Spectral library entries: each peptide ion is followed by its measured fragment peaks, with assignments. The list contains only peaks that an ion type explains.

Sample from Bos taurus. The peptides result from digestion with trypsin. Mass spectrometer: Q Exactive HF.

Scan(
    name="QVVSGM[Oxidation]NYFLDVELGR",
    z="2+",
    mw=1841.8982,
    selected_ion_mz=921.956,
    peaks=[
    (200.14, 100, "a2"),
    (228.13, 72, "b2"),
    (309.19, 23, "b3-18"),
    (345.22, 32, "y3"),
    (474.26, 48, "y4"),
    (573.34, 44, "y5"),
    (688.36, 42, "y6"),
    (801.44, 28, "y7"),
    (912.95, 39, "prec-18^2"),
    (948.51, 77, "y8"),
    (1225.61, 27, "y10"),
    (1429.66, 20, "y12"),
    (1452.71, 46, "y13-64"),
    (1516.71, 42, "y13")
]
)
Match confidence: 99%

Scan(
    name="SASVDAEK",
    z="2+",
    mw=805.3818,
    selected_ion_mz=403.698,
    peaks=[
    (60.05, 22, "a1"),
    (72.08, 21, "immonium V"),
    (84.04, 12, "immonium E-18"),
    (84.08, 18, "immonium K-17"),
    (88.04, 5, "immonium D"),
    (102.06, 6, "immonium E"),
    (129.10, 28, "y1-18"),
    (130.09, 9, "y1-17"),
    (131.08, 100, "a2"),
    (147.11, 18, "y1"),
    (159.08, 63, "b2"),
    (228.10, 5, "b3-18"),
    (258.15, 6, "y2-18"),
    (276.16, 5, "y2"),
    (302.13, 3, "int. SVD"),
    (347.19, 10, "y3"),
    (373.17, 6, "int. ASVD"),
    (394.69, 4, "prec-18^2"),
    (462.22, 15, "y4"),
    (561.29, 10, "y5"),
    (648.32, 36, "y6")
]
)
Match confidence: 99%

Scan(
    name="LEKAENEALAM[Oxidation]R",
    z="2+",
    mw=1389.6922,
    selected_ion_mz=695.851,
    peaks=[
    (175.12, 21, "y1"),
    (215.14, 27, "a2"),
    (243.13, 25, "b2"),
    (329.19, 26, "y3-64"),
    (442.27, 41, "b4"),
    (542.79, 53, "y10-64^2"),
    (574.79, 100, "y10^2"),
    (577.31, 27, "y5"),
    (639.31, 21, "y11^2"),
    (756.40, 19, "y7-64"),
    (820.40, 19, "y7"),
    (885.44, 44, "b8"),
    (949.43, 43, "y8"),
    (956.48, 48, "y9-64"),
    (1020.47, 62, "y9")
]
)
Match confidence: 99%

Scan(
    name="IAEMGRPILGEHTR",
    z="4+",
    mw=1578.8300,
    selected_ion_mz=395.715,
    peaks=[
    (110.07, 30, "immonium H"),
    (157.13, 36, "a2"),
    (175.12, 43, "y1"),
    (276.17, 12, "y2"),
    (568.32, 43, "y10^2"),
    (599.29, 33, "y5"),
    (633.84, 100, "y11^2"),
    (698.36, 34, "y12^2"),
    (712.37, 14, "y6"),
    (922.50, 18, "y8")
]
)
Match confidence: 99%

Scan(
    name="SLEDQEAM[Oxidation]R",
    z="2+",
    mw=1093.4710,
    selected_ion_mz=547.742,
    peaks=[
    (86.10, 20, "immonium L/I"),
    (101.07, 7, "immonium Q"),
    (173.13, 100, "a2"),
    (175.12, 12, "y1"),
    (201.12, 36, "b2"),
    (243.13, 6, "int. LE"),
    (393.19, 7, "y3"),
    (522.23, 8, "y4"),
    (586.29, 6, "y5-64"),
    (650.29, 8, "y5"),
    (701.31, 10, "y6-64"),
    (765.31, 20, "y6"),
    (830.36, 16, "y7-64"),
    (894.35, 14, "y7")
]
)
Match confidence: 99%